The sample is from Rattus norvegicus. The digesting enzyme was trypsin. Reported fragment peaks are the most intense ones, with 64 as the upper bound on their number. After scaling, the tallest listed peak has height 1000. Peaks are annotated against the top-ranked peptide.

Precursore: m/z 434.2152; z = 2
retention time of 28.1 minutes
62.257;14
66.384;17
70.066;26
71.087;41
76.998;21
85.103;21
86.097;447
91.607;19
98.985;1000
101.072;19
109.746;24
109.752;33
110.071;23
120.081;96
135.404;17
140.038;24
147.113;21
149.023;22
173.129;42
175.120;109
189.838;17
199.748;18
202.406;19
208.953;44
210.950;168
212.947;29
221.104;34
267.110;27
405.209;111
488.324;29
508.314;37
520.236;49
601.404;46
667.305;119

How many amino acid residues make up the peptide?
Residues: 7.

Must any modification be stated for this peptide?
None to report.

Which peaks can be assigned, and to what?
175.120 y1 +R; 405.209 y3 +TE; 520.236 y4 +D; 667.305 y5 +F; 173.129 a2; 86.097 Imm-L/I; 120.081 Imm-F

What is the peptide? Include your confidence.
LSFDTER
Confidence: 0.95

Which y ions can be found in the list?
y1, y3, y4 and y5.